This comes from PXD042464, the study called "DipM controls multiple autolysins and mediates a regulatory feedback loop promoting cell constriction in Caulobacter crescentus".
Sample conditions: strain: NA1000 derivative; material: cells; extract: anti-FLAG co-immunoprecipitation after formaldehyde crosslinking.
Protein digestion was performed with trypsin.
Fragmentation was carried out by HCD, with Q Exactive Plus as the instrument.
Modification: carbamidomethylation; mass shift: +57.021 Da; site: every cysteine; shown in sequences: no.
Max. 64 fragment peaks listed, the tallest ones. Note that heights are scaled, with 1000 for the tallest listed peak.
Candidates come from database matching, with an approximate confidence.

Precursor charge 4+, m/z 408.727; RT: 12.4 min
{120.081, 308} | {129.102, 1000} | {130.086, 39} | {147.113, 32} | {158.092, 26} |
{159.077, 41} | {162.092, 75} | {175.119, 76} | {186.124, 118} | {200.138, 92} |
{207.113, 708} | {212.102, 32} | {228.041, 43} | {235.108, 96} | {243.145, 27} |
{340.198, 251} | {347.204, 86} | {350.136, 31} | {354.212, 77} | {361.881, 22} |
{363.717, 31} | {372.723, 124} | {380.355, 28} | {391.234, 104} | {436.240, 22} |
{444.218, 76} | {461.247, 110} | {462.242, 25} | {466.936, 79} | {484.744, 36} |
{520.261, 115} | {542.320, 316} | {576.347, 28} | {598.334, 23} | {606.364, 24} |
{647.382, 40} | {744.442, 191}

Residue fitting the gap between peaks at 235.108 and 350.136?
The gap amounts to 115.028; the matching residue is aspartate (D) at residue mass 115.027.

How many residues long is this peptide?
Length: 16 residues.

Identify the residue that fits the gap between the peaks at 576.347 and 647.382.
The gap is 71.035, which matches alanine (A), residue mass 71.037.

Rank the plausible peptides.
- SFDAKPGGKPAGKPFK, 99%

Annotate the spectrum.
m/z 147.113: y1
m/z 391.234: y3
m/z 576.347: y5
m/z 647.382: y6
m/z 744.442: y7
m/z 372.723: y7++
m/z 542.320: y11++
m/z 361.881: y11+++
m/z 606.364: y12++
m/z 235.108: b2
m/z 350.136: b3
m/z 129.102: y1-H2O
m/z 130.086: y1-NH3
m/z 484.744: b10-NH3++
m/z 520.261: b11-NH3++
m/z 207.113: a2
m/z 186.124: int(GK)
m/z 200.138: int(AK)
m/z 212.102: int(PGG)
m/z 243.145: int(GGK)
m/z 340.198: int(KPGG)
m/z 354.212: int(AKPG)
m/z 598.334: int(PAGKPF)
m/z 120.081: F immonium

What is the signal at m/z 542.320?
Ion y11++ is the peak at m/z 542.320: the last 11 residues (PGGKPAGKPFK), charge 2+.

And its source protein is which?
DEAD-box RNA helicase-like protein (CCNA_01546, A0A0H3C896), residues 724 to 739.

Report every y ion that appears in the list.
y1, y3, y5, y6, y7, y11 and y12.